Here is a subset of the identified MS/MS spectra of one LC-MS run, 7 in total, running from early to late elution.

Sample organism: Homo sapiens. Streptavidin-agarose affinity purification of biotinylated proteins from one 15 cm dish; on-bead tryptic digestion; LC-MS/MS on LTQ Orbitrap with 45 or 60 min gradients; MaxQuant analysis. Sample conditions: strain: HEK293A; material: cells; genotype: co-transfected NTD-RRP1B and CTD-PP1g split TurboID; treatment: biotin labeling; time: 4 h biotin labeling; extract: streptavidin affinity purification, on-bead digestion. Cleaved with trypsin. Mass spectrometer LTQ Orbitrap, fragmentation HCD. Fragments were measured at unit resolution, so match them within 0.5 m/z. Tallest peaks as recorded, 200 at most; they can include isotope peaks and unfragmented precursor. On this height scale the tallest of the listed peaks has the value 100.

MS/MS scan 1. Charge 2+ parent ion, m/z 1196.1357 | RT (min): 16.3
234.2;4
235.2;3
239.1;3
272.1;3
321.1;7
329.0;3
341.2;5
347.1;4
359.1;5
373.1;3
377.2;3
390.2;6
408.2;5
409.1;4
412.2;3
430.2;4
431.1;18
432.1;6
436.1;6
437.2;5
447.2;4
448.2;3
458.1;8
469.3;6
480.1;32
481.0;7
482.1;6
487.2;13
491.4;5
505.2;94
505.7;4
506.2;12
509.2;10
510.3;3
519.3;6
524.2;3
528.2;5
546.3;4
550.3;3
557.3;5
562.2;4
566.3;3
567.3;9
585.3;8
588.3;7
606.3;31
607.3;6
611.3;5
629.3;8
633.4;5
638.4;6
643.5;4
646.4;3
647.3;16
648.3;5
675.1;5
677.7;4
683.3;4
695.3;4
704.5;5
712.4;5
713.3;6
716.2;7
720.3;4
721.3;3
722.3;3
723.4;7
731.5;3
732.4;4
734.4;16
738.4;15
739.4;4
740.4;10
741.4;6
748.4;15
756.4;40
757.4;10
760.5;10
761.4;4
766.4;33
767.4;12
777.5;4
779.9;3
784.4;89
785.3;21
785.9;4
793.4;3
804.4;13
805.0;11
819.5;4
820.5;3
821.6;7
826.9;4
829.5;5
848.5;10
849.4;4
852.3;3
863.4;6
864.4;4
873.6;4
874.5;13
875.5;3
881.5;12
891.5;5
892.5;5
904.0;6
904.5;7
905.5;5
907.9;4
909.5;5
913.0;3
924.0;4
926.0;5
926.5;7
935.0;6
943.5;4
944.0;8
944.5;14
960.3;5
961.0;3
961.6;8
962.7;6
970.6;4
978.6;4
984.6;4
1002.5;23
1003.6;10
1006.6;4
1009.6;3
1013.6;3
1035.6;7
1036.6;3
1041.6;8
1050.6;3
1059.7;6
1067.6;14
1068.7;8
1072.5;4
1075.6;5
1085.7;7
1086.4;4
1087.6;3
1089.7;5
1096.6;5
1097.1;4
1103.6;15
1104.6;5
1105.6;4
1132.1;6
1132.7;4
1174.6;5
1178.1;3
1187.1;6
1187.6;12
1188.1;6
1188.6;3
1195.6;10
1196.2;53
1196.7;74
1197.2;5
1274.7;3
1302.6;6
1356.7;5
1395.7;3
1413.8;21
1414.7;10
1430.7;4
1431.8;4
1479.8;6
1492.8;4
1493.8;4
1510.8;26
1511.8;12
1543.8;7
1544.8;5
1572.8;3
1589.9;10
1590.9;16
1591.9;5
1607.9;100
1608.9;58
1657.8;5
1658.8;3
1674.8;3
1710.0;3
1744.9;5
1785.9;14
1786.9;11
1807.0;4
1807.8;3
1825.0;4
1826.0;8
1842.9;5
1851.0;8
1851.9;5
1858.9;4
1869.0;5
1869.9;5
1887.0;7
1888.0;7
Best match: AKSSTATHPPGPAVQLNKTPSSSK
Confidence in the match: 99%
Source protein: Ribosomal RNA processing protein 1 homolog B (RRP1B, Q14684)
Order taken from the database: A1-A6, A13-V14, S23-K24
Peak labels: 234.2 y2, 321.1 y3, 390.2 y4-H2O, 408.2 y4, 487.2 y5-H2O, 505.2 y5, 528.2 b6-H2O, 546.3 b6, 588.3 y6-H2O, 606.3 y6, 607.3 y6 isotope, 629.3 b7-H2O, 647.3 b7, 648.3 b7 isotope, 734.4 y7, 756.4 a8 or y15²⁺, 766.4 b8-H2O, 784.4 b8, 785.3 b8 isotope, 804.4 y16²⁺, 848.5 y8, 849.4 y8 isotope, 863.4 b9-H2O, 881.5 b9, 943.5 y9-H2O, 944.0 b19²⁺, 944.5 y9-NH3, 978.6 b10, 1035.6 b11, 1036.6 b11 isotope, 1072.5 y10-NH3, 1089.7 y10, 1132.7 b12, 1302.6 b14, 1356.7 y13, 1395.7 y14-H2O, 1413.8 y14, 1414.7 y14 isotope, 1430.7 b15, 1431.8 b15 isotope, 1492.8 y15-H2O, 1493.8 y15-NH3, 1510.8 y15, 1511.8 y15 isotope, 1543.8 b16, 1544.8 b16 isotope, 1589.9 y16-H2O, 1590.9 y16-NH3, 1591.9 y16-NH3 isotope, 1607.9 y16, 1608.9 y16 isotope, 1657.8 b17, 1658.8 b17 isotope, 1744.9 y17, 1785.9 b18, 1786.9 b18 isotope, 1869.0 b19-H2O, 1887.0 b19, 1888.0 b19 isotope

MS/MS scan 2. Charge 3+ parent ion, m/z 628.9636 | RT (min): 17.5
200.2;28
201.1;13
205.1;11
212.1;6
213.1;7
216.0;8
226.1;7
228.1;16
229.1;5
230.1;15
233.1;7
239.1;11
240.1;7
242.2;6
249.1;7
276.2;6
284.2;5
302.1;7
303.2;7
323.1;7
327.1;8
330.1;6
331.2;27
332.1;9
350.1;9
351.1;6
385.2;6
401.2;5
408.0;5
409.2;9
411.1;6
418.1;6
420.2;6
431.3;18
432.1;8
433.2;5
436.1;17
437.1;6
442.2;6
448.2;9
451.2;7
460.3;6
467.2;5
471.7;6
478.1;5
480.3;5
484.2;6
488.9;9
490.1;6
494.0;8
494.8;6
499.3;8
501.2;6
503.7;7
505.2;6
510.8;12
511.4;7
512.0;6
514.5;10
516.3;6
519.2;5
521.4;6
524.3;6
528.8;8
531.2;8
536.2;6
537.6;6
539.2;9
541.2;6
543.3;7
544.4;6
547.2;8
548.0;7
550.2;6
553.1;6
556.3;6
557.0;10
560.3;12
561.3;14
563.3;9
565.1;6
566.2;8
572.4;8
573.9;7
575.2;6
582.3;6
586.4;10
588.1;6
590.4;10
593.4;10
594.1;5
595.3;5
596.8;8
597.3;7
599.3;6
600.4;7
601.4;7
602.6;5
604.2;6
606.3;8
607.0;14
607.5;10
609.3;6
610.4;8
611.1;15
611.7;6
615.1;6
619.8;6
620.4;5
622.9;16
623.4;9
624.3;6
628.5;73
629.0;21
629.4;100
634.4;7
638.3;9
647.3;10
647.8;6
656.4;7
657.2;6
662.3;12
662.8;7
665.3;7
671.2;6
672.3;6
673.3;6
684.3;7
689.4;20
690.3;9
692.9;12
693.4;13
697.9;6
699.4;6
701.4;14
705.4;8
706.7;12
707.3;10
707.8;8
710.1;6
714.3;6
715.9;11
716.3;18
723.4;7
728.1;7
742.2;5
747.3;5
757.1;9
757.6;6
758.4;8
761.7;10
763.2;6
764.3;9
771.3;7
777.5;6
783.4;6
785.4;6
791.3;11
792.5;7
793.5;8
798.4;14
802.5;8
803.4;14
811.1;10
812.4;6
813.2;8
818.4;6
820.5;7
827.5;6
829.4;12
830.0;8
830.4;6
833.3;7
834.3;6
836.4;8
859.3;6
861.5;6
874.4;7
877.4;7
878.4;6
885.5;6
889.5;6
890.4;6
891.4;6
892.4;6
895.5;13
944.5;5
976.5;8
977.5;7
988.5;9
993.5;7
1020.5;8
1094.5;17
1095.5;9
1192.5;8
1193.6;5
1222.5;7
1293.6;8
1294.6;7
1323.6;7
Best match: MTSLETKTSDTETEPSK
Confidence in the match: 99%
Source protein: Proliferation marker protein Ki-67 (MKI67, P46013)
Order taken from the database: L4-E5, K7-T8, S9-E12, P15-K17
Peak labels: 205.1 a2, 233.1 b2, 331.2 y3, 460.3 y4, 561.3 y5, 623.4 precursor-H2O³⁺, 662.3 y12²⁺, 783.4 y14²⁺, 791.3 y7 or b7, 877.4 y16²⁺, 892.4 b8, 993.5 y9, 1094.5 y10 or b10, 1222.5 y11, 1323.6 y12

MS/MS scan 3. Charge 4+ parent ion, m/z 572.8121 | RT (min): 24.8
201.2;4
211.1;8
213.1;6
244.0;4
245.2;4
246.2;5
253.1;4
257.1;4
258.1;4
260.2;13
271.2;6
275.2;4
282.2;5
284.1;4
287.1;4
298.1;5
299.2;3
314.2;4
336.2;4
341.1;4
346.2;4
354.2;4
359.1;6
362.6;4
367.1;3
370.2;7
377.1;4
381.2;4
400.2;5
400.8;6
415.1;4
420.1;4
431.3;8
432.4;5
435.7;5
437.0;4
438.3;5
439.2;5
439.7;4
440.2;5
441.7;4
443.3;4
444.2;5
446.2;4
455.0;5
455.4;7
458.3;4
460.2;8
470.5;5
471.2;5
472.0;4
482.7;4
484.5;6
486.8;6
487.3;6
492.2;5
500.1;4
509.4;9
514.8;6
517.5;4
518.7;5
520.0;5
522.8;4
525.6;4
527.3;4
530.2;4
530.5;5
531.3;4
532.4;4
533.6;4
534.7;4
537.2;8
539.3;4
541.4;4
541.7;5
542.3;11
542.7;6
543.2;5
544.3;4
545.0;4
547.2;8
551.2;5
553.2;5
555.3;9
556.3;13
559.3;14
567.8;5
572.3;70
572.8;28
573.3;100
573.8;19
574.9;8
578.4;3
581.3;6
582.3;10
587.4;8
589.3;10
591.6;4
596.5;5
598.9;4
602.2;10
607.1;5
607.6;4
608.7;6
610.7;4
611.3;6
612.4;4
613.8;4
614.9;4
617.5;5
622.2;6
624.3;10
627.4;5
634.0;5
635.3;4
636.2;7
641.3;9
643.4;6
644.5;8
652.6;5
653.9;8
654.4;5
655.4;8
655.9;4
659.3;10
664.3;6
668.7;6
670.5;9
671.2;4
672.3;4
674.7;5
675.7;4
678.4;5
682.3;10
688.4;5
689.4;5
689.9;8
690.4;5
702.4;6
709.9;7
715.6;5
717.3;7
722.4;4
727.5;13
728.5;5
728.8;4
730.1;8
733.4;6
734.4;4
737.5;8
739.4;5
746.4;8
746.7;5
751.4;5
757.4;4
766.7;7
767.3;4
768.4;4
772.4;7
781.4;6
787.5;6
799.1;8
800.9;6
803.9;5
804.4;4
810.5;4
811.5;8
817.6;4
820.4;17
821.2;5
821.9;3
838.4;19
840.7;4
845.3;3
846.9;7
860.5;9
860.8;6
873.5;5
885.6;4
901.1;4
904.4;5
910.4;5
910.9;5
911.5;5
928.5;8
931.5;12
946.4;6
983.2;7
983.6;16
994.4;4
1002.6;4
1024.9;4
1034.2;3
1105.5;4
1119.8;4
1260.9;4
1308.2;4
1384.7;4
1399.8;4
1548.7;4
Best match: AREGKQFSSADEAALKEPIIK
Confidence in the match: 99%
Source protein: Methylcrotonoyl-CoA carboxylase beta chain, mitochondrial (MCCC2, Q9HCC0)
Order taken from the database: A1-K5, S9-D11, K16-E17, P18-I19, I20-K21
Peak labels: 260.2 y2, 460.2 b13³⁺, 470.5 y4, 542.3 b5, 556.3 y10²⁺, 589.3 b11²⁺, 653.9 b12²⁺, 670.5 b6, 727.5 y6, 728.5 y6 isotope, 781.4 b15²⁺, 817.6 b7, 840.7 y7, 904.4 b8, 911.5 y8, 1384.7 y13

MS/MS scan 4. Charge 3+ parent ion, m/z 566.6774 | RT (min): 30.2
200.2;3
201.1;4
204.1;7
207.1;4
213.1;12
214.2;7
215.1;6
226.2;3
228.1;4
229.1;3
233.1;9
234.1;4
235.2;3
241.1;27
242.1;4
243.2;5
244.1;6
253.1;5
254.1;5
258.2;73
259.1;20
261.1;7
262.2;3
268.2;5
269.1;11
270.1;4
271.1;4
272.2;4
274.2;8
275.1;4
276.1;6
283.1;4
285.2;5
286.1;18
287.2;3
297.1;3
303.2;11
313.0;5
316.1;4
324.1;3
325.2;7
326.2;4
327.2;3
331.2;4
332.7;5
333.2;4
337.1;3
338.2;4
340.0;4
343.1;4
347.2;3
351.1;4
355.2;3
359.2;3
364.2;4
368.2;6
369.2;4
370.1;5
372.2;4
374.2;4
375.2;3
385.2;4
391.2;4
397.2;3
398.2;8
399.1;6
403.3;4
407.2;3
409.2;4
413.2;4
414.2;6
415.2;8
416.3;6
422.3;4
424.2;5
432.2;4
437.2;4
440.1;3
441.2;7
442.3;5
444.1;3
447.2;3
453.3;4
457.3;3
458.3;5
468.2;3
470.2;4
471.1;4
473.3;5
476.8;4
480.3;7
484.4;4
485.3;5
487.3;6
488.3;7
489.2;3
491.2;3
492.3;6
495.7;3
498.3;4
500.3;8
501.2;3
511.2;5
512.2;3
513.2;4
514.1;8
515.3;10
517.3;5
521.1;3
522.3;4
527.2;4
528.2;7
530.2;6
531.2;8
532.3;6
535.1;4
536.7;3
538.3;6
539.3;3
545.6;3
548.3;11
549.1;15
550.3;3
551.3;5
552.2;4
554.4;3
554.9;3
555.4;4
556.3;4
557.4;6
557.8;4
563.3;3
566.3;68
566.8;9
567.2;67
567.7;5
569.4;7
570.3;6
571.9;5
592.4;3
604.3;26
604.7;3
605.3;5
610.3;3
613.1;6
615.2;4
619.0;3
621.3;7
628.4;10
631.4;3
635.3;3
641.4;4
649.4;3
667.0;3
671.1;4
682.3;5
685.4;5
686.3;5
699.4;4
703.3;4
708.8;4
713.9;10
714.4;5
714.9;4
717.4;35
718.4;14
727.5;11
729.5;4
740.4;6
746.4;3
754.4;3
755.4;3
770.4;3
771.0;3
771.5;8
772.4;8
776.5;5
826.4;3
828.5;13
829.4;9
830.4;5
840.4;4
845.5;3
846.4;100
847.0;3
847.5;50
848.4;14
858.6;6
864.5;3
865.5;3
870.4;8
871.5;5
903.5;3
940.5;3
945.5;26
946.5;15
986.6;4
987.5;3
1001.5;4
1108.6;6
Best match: ASLGKVGVKEELLAVGK
Confidence in the match: 90%
Source protein: Proliferation marker protein Ki-67 (MKI67, P46013)
Order taken from the database: A1-L3, G4-V6, G7-E10, E11-L12, V15-K17
Peak labels: 286.1 y3-NH3, 303.2 y3, 374.2 y4, 487.3 y5, 556.3 b6, 713.9 y14²⁺, 729.5 y7

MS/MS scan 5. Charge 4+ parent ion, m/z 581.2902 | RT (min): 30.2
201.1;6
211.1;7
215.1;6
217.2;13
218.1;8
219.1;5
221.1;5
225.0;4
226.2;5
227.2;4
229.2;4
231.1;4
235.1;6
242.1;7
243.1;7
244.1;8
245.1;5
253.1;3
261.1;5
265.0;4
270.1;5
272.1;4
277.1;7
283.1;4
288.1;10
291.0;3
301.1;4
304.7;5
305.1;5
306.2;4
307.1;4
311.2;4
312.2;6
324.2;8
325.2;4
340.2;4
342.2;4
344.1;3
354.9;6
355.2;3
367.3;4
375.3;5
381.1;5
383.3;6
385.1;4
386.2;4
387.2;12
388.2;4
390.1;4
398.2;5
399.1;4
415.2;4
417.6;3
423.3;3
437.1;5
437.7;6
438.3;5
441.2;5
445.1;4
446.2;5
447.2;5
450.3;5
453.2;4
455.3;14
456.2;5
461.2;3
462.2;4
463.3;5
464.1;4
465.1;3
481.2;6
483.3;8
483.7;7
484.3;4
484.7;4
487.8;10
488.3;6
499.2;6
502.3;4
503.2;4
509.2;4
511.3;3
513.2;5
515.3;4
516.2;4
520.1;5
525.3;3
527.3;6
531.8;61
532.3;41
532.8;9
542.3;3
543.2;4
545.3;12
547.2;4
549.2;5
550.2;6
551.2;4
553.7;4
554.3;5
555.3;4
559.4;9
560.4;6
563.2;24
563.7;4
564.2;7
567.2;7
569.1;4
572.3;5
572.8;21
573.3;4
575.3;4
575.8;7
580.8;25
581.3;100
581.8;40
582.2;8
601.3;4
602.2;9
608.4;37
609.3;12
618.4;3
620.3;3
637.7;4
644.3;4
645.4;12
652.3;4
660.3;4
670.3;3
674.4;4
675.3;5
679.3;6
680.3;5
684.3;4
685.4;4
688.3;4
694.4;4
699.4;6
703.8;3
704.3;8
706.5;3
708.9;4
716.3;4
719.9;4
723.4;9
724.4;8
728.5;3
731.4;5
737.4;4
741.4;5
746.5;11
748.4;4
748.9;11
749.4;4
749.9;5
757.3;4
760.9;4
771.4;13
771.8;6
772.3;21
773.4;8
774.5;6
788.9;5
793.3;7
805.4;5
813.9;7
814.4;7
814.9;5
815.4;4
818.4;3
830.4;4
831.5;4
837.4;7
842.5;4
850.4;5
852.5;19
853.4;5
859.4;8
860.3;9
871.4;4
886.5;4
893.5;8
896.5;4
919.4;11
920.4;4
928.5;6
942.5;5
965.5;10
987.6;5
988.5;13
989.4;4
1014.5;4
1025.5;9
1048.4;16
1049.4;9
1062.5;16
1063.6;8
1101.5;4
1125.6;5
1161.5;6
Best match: GPKSDDDGFEIVPIEDPAKHR
Confidence in the match: 99%
Source protein: pre-rRNA 2'-O-ribose RNA methyltransferase FTSJ3 (FTSJ3, Q8IY81)
Order taken from the database: G1-K3, S4-G8, I11-V12, A18-K19, H20-R21
Peak labels: 283.1 b3, 312.2 y2, 511.3 y4, 531.8 y9²⁺, 608.4 y5, 609.3 y5 isotope, 679.3 b13²⁺, 723.4 y6, 772.3 b8, 773.4 b8 isotope, 852.5 y7, 853.4 y7 isotope, 919.4 b9, 920.4 b9 isotope, 965.5 y8, 1048.4 b10, 1049.4 b10 isotope, 1062.5 y9, 1063.6 y9 isotope

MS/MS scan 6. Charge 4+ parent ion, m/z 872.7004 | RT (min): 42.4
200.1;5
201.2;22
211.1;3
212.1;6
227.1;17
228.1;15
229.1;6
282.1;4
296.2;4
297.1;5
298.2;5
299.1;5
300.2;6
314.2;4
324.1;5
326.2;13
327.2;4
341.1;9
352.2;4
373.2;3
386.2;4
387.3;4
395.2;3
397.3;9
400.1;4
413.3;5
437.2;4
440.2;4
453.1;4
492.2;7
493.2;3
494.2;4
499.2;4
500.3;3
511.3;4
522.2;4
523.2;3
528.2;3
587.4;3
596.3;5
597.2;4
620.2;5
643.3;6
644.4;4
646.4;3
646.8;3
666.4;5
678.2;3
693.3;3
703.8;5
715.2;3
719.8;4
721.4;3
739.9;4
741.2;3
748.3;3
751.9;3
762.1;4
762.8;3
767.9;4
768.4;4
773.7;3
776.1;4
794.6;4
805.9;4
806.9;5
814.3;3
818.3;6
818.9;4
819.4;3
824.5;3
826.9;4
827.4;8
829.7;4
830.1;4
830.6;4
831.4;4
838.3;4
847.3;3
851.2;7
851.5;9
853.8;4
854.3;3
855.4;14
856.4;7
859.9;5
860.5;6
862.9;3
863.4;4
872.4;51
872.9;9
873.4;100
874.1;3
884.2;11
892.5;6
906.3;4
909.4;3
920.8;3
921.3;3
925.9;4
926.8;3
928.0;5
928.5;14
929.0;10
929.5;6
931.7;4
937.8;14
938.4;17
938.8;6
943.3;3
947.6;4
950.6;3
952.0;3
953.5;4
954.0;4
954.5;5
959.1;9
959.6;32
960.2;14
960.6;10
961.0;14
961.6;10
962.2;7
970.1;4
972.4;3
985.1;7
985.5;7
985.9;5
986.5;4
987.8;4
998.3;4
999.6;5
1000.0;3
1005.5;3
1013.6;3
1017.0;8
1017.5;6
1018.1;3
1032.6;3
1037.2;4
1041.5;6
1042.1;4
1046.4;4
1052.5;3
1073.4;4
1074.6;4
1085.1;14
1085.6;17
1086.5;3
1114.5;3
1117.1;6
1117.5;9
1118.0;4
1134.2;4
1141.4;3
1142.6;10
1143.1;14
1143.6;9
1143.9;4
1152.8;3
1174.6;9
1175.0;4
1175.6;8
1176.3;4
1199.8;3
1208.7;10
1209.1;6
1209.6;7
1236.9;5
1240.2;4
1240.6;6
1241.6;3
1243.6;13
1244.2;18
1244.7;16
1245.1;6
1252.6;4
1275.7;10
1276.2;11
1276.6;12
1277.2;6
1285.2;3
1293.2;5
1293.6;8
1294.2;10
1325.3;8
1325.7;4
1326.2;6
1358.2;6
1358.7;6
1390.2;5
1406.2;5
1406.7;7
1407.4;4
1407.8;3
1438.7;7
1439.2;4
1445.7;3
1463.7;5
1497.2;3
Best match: SLVQANPEVAMDSIIHM(ox)TQHISPTQRAEVIR
Confidence in the match: 95%
Source protein: Acetyl-CoA carboxylase 1 (ACACA, Q13085)
Order taken from the database: S1-L2, Q4-N6, P7-E8, S13-I14, I15-Q19, H20-R26, A27-R31
Peak labels: 201.2 b2, 300.2 b3, 587.4 y5, 884.2 y23³⁺, 938.4 b9, 959.6 y25³⁺, 1017.0 y17²⁺, 1041.5 b19²⁺, 1117.1 y19²⁺, 1174.6 y20²⁺, 1240.2 y21²⁺, 1275.7 y22²⁺, 1325.3 y23²⁺, 1406.7 y12

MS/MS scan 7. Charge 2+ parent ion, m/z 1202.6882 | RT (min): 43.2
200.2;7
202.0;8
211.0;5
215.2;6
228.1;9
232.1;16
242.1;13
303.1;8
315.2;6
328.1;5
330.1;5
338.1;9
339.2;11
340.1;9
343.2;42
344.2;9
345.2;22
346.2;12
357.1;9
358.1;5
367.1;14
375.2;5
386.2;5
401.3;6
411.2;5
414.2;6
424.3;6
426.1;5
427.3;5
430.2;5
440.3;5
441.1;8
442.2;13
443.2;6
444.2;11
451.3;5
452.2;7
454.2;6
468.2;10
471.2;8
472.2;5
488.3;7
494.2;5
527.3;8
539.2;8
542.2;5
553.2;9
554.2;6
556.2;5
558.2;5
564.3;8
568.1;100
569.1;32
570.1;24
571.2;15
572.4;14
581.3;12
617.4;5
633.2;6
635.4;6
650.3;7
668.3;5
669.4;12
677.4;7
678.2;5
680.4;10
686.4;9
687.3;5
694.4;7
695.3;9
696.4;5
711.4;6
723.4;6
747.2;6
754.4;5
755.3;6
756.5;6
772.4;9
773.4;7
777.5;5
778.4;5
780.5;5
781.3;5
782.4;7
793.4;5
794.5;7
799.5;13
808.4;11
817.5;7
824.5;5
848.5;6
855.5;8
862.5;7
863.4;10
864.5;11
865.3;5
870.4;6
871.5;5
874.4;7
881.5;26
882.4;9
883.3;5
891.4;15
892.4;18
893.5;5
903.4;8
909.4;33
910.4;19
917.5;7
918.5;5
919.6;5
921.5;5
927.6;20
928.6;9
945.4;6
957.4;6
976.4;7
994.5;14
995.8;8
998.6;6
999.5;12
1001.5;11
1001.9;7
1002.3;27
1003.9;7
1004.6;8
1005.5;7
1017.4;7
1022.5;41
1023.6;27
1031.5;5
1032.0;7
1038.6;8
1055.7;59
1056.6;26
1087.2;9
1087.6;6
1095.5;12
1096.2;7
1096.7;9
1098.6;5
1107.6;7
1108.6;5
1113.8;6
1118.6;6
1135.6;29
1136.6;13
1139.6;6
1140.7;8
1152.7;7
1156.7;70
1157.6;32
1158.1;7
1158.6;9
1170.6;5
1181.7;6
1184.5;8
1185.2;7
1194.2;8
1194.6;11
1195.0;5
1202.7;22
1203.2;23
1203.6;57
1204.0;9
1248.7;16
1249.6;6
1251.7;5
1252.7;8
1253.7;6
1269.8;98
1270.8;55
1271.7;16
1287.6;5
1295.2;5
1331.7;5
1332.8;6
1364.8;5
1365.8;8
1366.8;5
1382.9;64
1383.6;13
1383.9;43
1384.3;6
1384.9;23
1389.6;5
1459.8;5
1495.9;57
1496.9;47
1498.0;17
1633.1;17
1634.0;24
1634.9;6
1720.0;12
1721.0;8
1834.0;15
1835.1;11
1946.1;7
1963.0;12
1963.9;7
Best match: TIQVENSHLILTGAGALNKVLGR
Confidence in the match: 99%
Source protein: Acetyl-CoA carboxylase 1 (ACACA, Q13085)
Order taken from the database: T1-Q3, G15-A16, G22-R23
Peak labels: 232.1 y2, 315.2 a3, 343.2 b3, 345.2 y3, 424.3 b4-H2O, 442.2 b4, 444.2 y4, 553.2 b5-H2O, 572.4 y5, 668.3 b6-NH3, 669.4 y6-NH3, 686.4 y6, 687.3 y6 isotope, 754.4 b7-H2O, 755.3 b7-NH3, 772.4 b7, 799.5 y7, 881.5 a8, 891.4 b8-H2O, 892.4 b8-NH3, 893.5 b8-NH3 isotope, 909.4 b8, 910.4 b8 isotope, 927.6 y9, 928.6 y9 isotope, 994.5 a9, 998.6 y10, 1004.6 b9-H2O, 1022.5 b9, 1023.6 b9 isotope, 1038.6 y11-NH3, 1055.7 y11, 1056.6 y11 isotope, 1107.6 a10, 1118.6 b10-NH3, 1135.6 b10, 1136.6 b10 isotope, 1156.7 y12, 1157.6 y12 isotope, 1248.7 b11, 1249.6 b11 isotope, 1251.7 y13-H2O, 1252.7 y13-NH3, 1253.7 y13-NH3 isotope, 1269.8 y13, 1270.8 y13 isotope, 1331.7 b12-H2O, 1332.8 b12-NH3, 1364.8 y14-H2O, 1365.8 y14-NH3, 1366.8 y14-NH3 isotope, 1382.9 y14, 1459.8 b14-H2O, 1495.9 y15, 1496.9 y15 isotope, 1633.1 y16, 1720.0 y17, 1721.0 y17 isotope, 1834.0 y18, 1835.1 y18 isotope, 1946.1 y19-NH3